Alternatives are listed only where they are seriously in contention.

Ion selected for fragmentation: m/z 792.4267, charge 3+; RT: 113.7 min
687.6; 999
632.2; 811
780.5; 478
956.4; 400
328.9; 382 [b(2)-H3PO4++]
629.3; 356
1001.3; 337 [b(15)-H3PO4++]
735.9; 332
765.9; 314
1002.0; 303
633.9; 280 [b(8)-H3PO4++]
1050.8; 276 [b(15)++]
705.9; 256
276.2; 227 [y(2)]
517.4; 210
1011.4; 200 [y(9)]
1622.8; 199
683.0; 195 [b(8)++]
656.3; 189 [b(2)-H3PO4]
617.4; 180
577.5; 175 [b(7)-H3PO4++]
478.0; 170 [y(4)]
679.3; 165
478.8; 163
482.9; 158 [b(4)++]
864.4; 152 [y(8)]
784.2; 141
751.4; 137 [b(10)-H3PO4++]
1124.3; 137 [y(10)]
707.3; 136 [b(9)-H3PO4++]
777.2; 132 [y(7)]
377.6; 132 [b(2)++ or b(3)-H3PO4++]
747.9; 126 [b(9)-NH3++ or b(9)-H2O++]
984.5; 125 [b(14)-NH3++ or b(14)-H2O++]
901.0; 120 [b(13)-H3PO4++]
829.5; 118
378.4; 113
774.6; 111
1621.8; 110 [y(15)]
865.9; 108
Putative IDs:
1) [TMT6plex]-K[TMT6plex]S[Phospho]PLSSILFSALDSDTR (99%)
Formula: C96[13C]8H174N23[15N]2O35P
Theoretical neutral mass: 2374.2551 Da
Mass error: +1.3 ppm
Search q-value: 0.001
Organism: Homo sapiens
Observed mass: 2374.258 Da

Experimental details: The sample was prepared from Homo sapiens. Sample conditions: strain: HEK293T; material: cells; extract: phosphopeptide enrichment (Fe-NTA); fraction: 1. The digestion used trypsin. Mass spectrometer: Orbitrap Fusion Lumos. Fragmentation method: CID. Fragment tolerance: 0.5 m/z.